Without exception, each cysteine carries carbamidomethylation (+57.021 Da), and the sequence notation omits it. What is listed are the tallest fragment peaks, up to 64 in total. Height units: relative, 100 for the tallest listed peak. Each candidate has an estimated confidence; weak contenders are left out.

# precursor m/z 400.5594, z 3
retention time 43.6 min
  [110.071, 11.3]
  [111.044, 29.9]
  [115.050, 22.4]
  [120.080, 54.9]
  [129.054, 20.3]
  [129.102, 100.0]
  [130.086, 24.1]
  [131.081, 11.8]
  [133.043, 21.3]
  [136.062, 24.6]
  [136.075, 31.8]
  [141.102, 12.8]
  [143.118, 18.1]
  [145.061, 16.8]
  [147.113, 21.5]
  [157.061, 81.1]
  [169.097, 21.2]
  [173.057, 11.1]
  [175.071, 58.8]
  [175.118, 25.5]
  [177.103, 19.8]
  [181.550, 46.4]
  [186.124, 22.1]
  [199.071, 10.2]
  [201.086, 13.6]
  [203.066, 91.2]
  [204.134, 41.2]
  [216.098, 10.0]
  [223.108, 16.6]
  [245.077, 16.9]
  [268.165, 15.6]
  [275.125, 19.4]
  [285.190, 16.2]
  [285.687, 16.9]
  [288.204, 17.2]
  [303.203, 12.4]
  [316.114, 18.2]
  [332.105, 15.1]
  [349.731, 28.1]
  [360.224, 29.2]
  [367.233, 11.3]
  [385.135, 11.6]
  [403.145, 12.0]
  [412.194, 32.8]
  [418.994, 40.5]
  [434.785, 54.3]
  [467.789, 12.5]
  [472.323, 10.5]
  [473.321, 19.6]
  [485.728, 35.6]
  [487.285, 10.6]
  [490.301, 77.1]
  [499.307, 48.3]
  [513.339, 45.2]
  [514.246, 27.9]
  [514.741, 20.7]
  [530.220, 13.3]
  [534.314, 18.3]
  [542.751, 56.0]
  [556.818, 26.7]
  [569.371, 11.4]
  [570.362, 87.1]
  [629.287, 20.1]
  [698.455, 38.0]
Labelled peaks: no ion series assigned
Candidate peptides: not identified
Observed mass: 1198.656 Da

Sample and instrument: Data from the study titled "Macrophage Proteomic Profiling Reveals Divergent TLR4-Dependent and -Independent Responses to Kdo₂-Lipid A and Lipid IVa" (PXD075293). Derived from Mus musculus. Immortalized mouse bone-marrow-derived macrophages were stimulated with hexa-acylated Kdo2-lipid A or tetra-acylated lipid IVa extracellularly, by transfection, or by Pam3CSK4 priming followed by transfection (non-canonical inflammasome stimulation), and profiled by label-free proteomics. These runs are a pilot comparing acyloxyacyl hydrolase (AOAH) knockout and wild-type macrophages under double stimulation with Kdo2-lipid A. Sample details: strain: immortalized bone-marrow-derived macrophages (iBMDM); material: cells; genotype: wild type; treatment: Pam3CSK4 priming then transfected Kdo2-lipid A (double stimulation); time: 6 h priming then 24 h transfection. The sample was digested using trypsin. Peptides were fragmented with HCD and the spectra were recorded on LTQ Orbitrap Elite.